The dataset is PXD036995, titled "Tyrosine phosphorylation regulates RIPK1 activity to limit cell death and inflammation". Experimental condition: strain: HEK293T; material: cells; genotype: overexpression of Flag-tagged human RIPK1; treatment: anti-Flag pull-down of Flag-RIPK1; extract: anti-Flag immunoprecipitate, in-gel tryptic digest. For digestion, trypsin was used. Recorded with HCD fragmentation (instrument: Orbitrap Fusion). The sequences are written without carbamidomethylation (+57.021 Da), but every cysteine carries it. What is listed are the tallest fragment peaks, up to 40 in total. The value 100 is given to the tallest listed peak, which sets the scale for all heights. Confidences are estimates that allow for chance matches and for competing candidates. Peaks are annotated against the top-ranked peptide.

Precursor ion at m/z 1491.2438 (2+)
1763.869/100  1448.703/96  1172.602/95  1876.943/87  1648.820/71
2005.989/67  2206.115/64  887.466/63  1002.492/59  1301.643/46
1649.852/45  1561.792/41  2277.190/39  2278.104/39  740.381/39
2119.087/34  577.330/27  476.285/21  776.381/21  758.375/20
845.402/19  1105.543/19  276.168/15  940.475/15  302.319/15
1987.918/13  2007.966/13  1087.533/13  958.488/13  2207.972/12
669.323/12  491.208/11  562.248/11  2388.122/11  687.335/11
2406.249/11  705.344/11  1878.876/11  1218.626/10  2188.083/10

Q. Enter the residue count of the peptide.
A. Residue count: 27.

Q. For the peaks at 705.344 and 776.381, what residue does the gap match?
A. gap=71.037; residue=alanine (A); residue mass=71.037

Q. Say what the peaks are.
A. 276.168 -> y2, 476.285 -> y4, 577.330 -> y5, 887.466 -> y7, 1002.492 -> y8, 1172.602 -> y10, 1301.643 -> y11, 1448.703 -> y12, 1561.792 -> y13, 1648.820 -> y14, 1763.869 -> y15, 1876.943 -> y16, 2005.989 -> y17, 2119.087 -> y18, 2206.115 -> y19, 705.344 -> b7, 776.381 -> b8, 1105.543 -> b11, 1218.626 -> b12, 2188.083 -> y19-H2O, 687.335 -> b7-H2O, 758.375 -> b8-H2O, 845.402 -> b9-H2O, 958.488 -> b10-H2O, 1087.533 -> b11-H2O, 2388.122 -> b22-NH3

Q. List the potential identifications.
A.
  TLSSSTQASLEIDSLFEGIDFYTSITR, very high, 99%

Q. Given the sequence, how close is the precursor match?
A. Calculated m/z: 1491.2349; error: +5.9 ppm.

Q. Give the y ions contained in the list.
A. y2, y4, y5, y7, y8, y10, y11, y12, y13, y14, y15, y16, y17, y18 and y19.